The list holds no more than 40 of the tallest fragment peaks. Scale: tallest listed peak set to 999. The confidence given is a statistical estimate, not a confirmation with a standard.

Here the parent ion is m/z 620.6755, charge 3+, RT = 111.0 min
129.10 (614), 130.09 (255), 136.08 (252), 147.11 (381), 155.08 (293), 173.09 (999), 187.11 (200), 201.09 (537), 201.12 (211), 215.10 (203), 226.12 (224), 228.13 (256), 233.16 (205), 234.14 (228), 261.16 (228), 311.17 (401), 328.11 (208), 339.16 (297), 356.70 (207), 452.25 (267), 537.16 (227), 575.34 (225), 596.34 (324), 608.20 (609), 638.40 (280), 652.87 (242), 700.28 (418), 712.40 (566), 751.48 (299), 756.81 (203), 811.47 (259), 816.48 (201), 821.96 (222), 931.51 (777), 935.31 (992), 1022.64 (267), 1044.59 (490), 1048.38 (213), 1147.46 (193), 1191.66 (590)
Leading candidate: AEQGGIIFIDEIDKIAK, good, 90%
Theoretical neutral mass: 1859.0040 Da
Mass error: +0.3 ppm
Bonds covered: 7 of 16
Protein match: ATP-dependent protease ATPase subunit HslU (hslU, A0ABM5LW89)
Location: 270-286
Protein's organism: Bacillus atrophaeus
Precursor neutral mass: 1859.005 Da
Order not shown by the fragments: A1-E2, Q3-I6, E11-A16
Peak annotations: 147.11 is y1 | 816.48 is y7 | 931.51 is y8 | 1044.59 is y9 | 1191.66 is y10 | 596.34 is y10++ | 652.87 is y11++ | 201.09 is b2 | 129.10 is y1-H2O | 130.09 is y1-NH3 | 201.12 is y2-NH3 | 821.96 is y15-NH3++ | 173.09 is a2 | 228.13 is internal GGI

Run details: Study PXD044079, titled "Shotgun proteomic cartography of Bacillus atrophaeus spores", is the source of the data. Sample source (organism): Bacillus atrophaeus ATCC 9372. Sample details: strain: ATCC 9372; material: spores; extract: SDS-PAGE single band, trypsin digest. The peptides come from proteins digested with trypsin. Data were collected on Q Exactive HF.